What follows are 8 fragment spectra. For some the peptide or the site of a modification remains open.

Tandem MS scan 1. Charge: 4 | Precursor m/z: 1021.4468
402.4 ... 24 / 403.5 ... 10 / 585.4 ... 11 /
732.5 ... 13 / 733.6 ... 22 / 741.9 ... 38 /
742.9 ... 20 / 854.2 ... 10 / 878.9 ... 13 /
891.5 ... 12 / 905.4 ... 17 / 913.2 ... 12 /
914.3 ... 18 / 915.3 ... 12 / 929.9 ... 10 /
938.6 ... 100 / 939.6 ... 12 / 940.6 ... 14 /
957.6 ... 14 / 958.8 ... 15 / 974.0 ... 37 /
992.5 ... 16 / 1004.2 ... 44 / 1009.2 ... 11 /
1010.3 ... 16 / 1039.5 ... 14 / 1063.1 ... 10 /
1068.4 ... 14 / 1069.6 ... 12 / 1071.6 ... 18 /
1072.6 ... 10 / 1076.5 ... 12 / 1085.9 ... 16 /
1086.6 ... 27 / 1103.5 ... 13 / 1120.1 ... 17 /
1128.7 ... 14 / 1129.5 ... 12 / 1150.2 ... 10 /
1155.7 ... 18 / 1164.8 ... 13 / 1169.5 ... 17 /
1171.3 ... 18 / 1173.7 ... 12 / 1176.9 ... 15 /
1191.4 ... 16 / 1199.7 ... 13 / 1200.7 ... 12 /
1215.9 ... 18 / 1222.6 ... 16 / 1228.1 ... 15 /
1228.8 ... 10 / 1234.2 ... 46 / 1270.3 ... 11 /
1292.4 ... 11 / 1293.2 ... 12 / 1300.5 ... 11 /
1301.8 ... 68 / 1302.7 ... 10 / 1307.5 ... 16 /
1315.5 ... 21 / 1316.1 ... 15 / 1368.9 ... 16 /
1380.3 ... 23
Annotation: 1068.4 (y10) | 1169.5 (y11 +T) | 1128.7 (y21^2+) | 1199.7 (y23^2+ +AA) | 1300.5 (y25^2+ +N[Deamidated]S) | 940.6 (b8) | 1039.5 (b9 +V) | 878.9 (b16^2+) | 1301.8 (b24^2+) | 1234.2 (y24-H2O^2+) | 1063.1 (b20-H2O^2+) | 585.4 (b5 or y11^2+)
Sequence: KVEVEPEEVDDVDN[Deamidated]SAASDLTDNEPSQTSMTDSEPSSK, probability 40% or KVEVEPEEVDDVDNSAASDLTDNEPSQ[Deamidated]TSMTDSEPSSK, probability 15% or KVEVEPEEVDDVDNSAASDLTDN[Deamidated]EPSQTSMTDSEPSSK, probability 10% or KVEVEPEEVDDVDNSAASDLTDNEPSQTSMTDSEPSSK as its M+1 isotope, probability 10%

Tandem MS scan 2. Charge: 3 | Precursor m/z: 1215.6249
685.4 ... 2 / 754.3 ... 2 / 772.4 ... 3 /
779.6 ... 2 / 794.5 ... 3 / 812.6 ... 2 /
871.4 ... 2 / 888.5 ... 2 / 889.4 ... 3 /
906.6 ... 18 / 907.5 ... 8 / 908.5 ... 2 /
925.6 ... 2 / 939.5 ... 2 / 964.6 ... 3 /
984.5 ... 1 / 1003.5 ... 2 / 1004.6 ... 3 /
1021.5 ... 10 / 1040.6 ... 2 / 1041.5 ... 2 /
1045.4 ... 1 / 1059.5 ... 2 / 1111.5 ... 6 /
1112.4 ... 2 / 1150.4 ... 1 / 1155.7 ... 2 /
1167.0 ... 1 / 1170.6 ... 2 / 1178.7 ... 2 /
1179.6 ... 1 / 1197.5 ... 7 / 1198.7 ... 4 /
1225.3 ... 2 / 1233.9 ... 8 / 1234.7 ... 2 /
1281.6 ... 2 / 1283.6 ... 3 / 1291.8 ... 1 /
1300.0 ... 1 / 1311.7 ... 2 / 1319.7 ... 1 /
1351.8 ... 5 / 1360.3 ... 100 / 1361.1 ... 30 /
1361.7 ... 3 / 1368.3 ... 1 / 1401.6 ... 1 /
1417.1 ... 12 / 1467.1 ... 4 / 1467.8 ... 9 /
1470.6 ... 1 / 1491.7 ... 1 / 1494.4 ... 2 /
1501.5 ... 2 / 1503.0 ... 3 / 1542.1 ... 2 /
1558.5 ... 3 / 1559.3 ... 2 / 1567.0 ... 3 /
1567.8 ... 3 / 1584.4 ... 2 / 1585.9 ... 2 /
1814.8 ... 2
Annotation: 964.6 (y9) | 1111.5 (y20^2+) | 1233.9 (y22^2+ +PF) | 1360.3 (y25^2+ +PGV) | 1417.1 (y26^2+ +L) | 1467.1 (y27^2+ +T) | 1503.0 (y28^2+ +A) | 1567.0 (y29^2+ +Q) | 812.6 (b8) | 1178.7 (b12) | 794.5 (b8-H2O) | 1004.6 (b10-H2O) | 1179.6 (b12 iso1)
Sequence: ALLTLQATLPGVPFNYYGNEIGMTDHPTLSAPNK as its M+1 isotope, probability 70% or ALLTLQATLPGVPFNYYGN[Deamidated]EIGMTDHPTLSAPNK, probability 10% or ALLTLQATLPGVPFN[Deamidated]YYGNEIGMTDHPTLSAPNK, probability 5%
Deamidation and a 13C precursor both add about 1 Da.
From protein: Neutral and basic amino acid transport protein rBAT (CGI_10011123, K1QB35) | Residues: 468-501

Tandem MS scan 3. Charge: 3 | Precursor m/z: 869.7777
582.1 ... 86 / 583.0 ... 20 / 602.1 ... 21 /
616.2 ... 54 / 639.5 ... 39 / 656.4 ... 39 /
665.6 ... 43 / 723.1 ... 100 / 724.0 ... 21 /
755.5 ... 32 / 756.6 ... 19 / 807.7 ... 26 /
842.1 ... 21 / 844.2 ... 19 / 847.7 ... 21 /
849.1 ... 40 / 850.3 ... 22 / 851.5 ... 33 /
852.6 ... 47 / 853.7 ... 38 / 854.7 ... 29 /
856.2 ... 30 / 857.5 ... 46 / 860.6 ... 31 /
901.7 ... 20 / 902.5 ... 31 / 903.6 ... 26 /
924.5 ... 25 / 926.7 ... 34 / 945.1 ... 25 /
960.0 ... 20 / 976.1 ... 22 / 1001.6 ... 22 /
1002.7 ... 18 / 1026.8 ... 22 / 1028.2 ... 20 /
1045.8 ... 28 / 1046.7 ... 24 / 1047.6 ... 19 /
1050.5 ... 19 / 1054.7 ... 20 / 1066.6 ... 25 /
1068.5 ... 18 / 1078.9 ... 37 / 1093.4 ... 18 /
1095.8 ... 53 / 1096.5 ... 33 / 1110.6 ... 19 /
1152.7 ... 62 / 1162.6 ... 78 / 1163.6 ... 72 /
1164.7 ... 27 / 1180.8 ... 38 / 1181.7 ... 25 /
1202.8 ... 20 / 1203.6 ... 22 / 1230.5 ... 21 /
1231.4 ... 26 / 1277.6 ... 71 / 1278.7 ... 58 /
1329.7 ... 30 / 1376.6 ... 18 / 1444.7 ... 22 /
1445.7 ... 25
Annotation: 656.4 (y6) | 755.5 (y7 +V) | 902.5 (y8 +F) | 1162.6 (y10 +PY) | 582.1 (y10^2+) | 1277.6 (y11 +D) | 639.5 (y11^2+) | 1376.6 (y12 +V) | 1095.8 (y19^2+) | 1180.8 (y21^2+ +GI) | 860.6 (b8) | 616.2 (b11^2+ +KEL) | 1329.7 (b12 +V) | 665.6 (b12^2+) | 1444.7 (b13 +D) | 723.1 (b13^2+) | 926.7 (b16^2+ +PYF) | 976.1 (b17^2+ +V) | 1093.4 (b19^2+ +FS) | 844.2 (b15-H2O^2+) | 1230.5 (b22^2+ or b11) | 756.6 (y7 iso1) | 1163.6 (y10 iso1) | 1278.7 (y11 iso1)
Sequence: VFGIGEEQKELVDPYFVFSFAGK as its M+1 isotope, probability 99%
Elemental formula: C125H180N26O35 | Calculated mass: 2605.3104 Da | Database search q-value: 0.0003

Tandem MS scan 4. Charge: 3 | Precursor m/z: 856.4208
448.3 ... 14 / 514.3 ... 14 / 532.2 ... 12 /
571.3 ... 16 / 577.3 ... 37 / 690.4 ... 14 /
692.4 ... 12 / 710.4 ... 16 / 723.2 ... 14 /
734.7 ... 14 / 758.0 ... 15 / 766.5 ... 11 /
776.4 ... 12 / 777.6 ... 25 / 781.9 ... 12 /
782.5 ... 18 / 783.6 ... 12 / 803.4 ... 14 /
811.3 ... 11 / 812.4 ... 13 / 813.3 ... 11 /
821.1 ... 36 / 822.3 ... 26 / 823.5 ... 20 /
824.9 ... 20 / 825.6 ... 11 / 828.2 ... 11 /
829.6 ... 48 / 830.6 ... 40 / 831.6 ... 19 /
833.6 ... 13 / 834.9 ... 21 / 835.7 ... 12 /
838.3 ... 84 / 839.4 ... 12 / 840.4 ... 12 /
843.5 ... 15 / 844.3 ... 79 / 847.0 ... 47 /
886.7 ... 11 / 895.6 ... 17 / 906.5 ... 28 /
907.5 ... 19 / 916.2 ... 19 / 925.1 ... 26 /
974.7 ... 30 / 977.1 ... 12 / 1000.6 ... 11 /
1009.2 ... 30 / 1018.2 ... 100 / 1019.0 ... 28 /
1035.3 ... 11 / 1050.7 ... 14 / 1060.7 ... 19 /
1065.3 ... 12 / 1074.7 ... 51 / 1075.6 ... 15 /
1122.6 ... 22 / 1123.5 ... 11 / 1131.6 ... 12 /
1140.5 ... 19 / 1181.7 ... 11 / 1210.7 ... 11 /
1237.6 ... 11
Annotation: 448.3 (y4) | 577.3 (y5 +E) | 690.4 (y6 +I) | 777.6 (y7 +S) | 906.5 (y8 +E) | 1035.3 (y9 +E) | 1122.6 (y10 +S) | 1237.6 (y11 +D) | 925.1 (y17^2+) | 974.7 (y18^2+ +V) | 1018.2 (y19^2+ +S) | 1074.7 (y20^2+ +L) | 1181.7 (y22^2+ +TL) | 532.2 (b5) | 723.2 (b14^2+) | 766.5 (b15^2+ +S) | 895.6 (b17^2+ +EE) | 514.3 (b5-H2O) | 907.5 (y8 iso1) | 1123.5 (y10 iso1)
Sequence: FGTLLSVQHTSGTDSEESIETVTK as its M+1 isotope, probability 85%
Elemental formula: C109H176N28O43 | Calculated mass: 2565.2446 Da

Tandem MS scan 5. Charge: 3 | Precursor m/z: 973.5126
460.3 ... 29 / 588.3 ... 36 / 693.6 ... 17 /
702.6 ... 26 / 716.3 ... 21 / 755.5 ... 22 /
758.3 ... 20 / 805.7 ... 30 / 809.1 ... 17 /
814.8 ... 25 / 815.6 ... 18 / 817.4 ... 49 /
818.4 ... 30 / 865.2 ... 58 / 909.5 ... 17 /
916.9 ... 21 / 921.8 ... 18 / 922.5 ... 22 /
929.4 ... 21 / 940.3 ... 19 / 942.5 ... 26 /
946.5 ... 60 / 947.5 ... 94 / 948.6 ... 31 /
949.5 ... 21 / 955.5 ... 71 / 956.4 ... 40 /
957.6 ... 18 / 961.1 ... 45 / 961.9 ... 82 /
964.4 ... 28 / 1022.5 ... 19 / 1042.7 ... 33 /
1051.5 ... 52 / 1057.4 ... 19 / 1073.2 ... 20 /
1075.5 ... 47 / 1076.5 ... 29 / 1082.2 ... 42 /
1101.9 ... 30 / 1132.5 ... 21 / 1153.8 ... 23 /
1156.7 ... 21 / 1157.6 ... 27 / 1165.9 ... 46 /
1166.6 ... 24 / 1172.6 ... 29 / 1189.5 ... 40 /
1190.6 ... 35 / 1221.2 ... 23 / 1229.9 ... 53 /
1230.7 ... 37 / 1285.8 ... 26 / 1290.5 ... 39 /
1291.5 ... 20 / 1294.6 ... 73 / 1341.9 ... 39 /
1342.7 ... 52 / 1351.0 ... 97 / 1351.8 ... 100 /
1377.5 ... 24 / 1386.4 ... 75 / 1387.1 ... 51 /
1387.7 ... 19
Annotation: 460.3 (y4) | 588.3 (y5 +Q) | 716.3 (y6 +Q) | 817.4 (y7 +T) | 946.5 (y8 +E) | 1075.5 (y9 +E) | 1189.5 (y10 +N) | 1290.5 (y11 +T) | 702.6 (y12^2+ +L) | 1082.2 (y19^2+) | 1132.5 (y20^2+ +T) | 755.5 (b7) | 909.5 (b9 +PG) | 1022.5 (b10 +I) | 693.6 (b13^2+ +FDT) | 814.8 (b15^2+ +EL) | 865.2 (b16^2+ +T) | 1051.5 (b19^2+ +NEE) | 1101.9 (b20^2+ +T) | 1165.9 (b21^2+ +Q) | 1229.9 (b22^2+ +Q) | 1294.6 (b23^2+ +E) | 1351.0 (b24^2+ +I) | 1386.4 (b25^2+ +A) | 929.4 (y8-NH3) | 1172.6 (y10-NH3) | 1073.2 (y19-H2O^2+) | 1156.7 (b21-H2O^2+) | 818.4 (y7 iso1) | 1076.5 (y9 iso1) | 1190.6 (y10 iso1) | 1291.5 (y11 iso1)
Sequence: KIVVVDTPGIFDTELTNEETQQEIAK as its M+1 isotope, probability 90% or KIVVVDTPGIFDTELTN[Deamidated]EETQQEIAK, probability 10%
Deamidation and a 13C precursor both add about 1 Da.
Elemental formula: C128H209N31O46 | Calculated mass: 2916.4968 Da | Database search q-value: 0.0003 | From protein: AIG1-type G domain-containing protein (A0A8W8LPY6) | Residues: 105-130

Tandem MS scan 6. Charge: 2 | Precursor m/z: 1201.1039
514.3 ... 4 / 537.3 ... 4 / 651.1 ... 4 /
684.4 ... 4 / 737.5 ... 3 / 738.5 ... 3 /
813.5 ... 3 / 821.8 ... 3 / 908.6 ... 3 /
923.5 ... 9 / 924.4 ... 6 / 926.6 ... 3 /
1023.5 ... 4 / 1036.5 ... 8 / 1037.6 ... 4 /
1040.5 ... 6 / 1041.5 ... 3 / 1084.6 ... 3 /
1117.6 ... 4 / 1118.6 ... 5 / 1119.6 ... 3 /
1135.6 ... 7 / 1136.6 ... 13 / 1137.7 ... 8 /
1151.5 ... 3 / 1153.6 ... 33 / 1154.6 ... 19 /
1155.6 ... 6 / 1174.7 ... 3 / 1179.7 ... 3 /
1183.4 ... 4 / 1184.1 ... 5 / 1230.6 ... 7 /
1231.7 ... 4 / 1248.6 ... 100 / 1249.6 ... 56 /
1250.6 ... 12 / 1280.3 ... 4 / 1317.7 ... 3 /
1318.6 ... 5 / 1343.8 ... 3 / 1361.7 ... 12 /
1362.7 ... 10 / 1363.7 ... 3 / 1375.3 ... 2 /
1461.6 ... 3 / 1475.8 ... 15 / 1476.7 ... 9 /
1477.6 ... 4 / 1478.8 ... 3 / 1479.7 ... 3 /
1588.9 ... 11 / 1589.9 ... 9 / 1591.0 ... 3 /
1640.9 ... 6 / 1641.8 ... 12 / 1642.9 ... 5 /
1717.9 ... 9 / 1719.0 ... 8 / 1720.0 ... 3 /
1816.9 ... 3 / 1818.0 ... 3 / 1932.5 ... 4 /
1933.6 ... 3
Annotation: 537.3 (y5) | 737.5 (y7 +TV) | 923.5 (y9 +GE) | 1036.5 (y10 +L) | 1151.5 (y11 +D) | 1248.6 (y12 +P) | 1361.7 (y13 +I) | 1475.8 (y14 +N) | 1588.9 (y15 +L) | 1717.9 (y16 +E) | 1816.9 (y17 +V) | 684.4 (b7) | 813.5 (b8 +E) | 926.6 (b9 +L) | 1040.5 (b10 +N) | 1153.6 (b11 +I) | 1478.8 (b14 +PDL) | 1230.6 (y12-H2O) | 1343.8 (y13-H2O) | 908.6 (b9-H2O) | 1023.5 (b10-NH3) | 1135.6 (b11-H2O) | 1136.6 (b11-NH3) | 924.4 (y9 iso1) | 1037.6 (y10 iso1) | 1041.5 (b10 iso1) | 1137.7 (b11-NH3 iso1) | 1154.6 (b11 iso1) | 1231.7 (y12-H2O iso1) | 1249.6 (y12 iso1) | 1362.7 (y13 iso1) | 1476.7 (y14 iso1) | 1589.9 (y15 iso1) | 1719.0 (y16 iso1) | 1818.0 (y17 iso1)
Sequence: APSTIDVELNIPDLGETVTDSSK, probability 99%
Elemental formula: C102H169N25O41 | Calculated mass: 2400.1908 Da | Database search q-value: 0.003 | Termini: one end was not made by the enzyme

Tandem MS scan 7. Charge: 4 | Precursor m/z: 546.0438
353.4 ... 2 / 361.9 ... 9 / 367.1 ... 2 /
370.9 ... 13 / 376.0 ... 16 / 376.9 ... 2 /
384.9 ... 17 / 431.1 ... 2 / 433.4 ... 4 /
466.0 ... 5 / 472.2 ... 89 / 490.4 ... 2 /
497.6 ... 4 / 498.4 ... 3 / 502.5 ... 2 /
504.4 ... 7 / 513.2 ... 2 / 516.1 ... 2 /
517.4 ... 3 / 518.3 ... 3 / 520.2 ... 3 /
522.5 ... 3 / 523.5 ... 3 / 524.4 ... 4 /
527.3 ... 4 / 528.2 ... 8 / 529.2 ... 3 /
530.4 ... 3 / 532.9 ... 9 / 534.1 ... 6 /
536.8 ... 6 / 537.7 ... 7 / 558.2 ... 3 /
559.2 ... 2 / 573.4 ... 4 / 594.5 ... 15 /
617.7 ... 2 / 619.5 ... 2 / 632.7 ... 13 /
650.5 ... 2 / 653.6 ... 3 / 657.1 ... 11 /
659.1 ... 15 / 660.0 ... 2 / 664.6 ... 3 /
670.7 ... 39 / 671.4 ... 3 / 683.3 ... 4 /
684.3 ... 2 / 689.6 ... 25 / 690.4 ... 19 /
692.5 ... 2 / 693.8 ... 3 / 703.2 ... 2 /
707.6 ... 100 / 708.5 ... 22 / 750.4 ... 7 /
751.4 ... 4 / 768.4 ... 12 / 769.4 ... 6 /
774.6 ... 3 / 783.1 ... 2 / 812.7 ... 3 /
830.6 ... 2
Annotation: 504.4 (y4) | 594.5 (y10^2+) | 659.1 (y11^2+ +E) | 707.6 (y12^2+ +P) | 472.2 (y12^3+) | 632.7 (y16^3+) | 670.7 (y17^3+ +N) | 689.6 (y18^3+ +G) | 558.2 (b5) | 768.4 (b7 +PL) | 384.9 (b7^2+) | 769.4 (b7 iso1)
Sequence: N[Deamidated]GNDRPLPEAIKEELPLFK, probability 80% or NGN[Deamidated]DRPLPEAIKEELPLFK, probability 15%
Too few site-determining ions to place the modification firmly.

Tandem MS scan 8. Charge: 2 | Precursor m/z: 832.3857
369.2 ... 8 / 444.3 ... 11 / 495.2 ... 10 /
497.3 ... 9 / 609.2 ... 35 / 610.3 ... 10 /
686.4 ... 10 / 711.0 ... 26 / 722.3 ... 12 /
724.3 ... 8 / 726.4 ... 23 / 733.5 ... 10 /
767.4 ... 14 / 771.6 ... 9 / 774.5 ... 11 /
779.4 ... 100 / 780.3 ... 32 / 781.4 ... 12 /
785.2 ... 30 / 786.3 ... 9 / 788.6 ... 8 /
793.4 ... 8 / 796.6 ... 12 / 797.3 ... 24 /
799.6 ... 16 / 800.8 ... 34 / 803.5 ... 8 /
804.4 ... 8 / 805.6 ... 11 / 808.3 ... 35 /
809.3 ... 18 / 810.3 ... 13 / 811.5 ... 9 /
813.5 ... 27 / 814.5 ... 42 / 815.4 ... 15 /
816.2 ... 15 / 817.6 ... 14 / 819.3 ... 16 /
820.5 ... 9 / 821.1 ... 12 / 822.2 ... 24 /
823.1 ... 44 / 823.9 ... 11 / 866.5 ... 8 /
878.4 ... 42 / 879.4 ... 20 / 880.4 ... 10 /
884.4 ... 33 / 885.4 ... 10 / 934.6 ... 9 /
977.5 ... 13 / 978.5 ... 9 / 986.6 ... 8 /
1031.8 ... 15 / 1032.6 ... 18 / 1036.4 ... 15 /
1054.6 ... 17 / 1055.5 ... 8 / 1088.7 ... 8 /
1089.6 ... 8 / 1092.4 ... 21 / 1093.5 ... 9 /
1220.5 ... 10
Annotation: 495.2 (y3 +C[Carbamidomethyl]C[Carbamidomethyl]R) | 609.2 (y4 +N) | 722.3 (y5 +L) | 779.4 (y6 +G) | 878.4 (y7 +V) | 977.5 (y8 +V) | 1092.4 (y9 +D) | 1220.5 (y11 +GA) | 711.0 (y13^2+ +EA) | 686.4 (b7) | 785.2 (b8 +V) | 884.4 (b9 +V) | 1054.6 (b11 +GL) | 767.4 (b8-H2O) | 866.5 (b9-H2O) | 1036.4 (b11-H2O) | 823.1 (precursor-H2O^2+) | 610.3 (y4 iso1) | 780.3 (y6 iso1) | 786.3 (b8 iso1) | 879.4 (y7 iso1) | 885.4 (b9 iso1) | 978.5 (y8 iso1) | 1055.5 (b11 iso1) | 1093.5 (y9 iso1)
Sequence: LEEAGADVVGLNC[Carbamidomethyl]C[Carbamidomethyl]R as its M+1 isotope, probability 99%
Elemental formula: C66H111N21O25S2 | Calculated mass: 1661.7501 Da | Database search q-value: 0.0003

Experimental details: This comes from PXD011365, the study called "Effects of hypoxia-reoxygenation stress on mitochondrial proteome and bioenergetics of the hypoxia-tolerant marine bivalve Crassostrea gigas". The sample analysed here came from Magallana gigas. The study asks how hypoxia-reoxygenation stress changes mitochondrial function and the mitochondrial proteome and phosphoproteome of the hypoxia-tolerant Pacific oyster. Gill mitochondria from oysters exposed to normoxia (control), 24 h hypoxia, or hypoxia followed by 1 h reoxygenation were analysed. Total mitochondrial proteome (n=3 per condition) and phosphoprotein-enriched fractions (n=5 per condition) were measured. The proteins had been digested by trypsin. Fragment masses are of low resolution, good to about 0.5 m/z.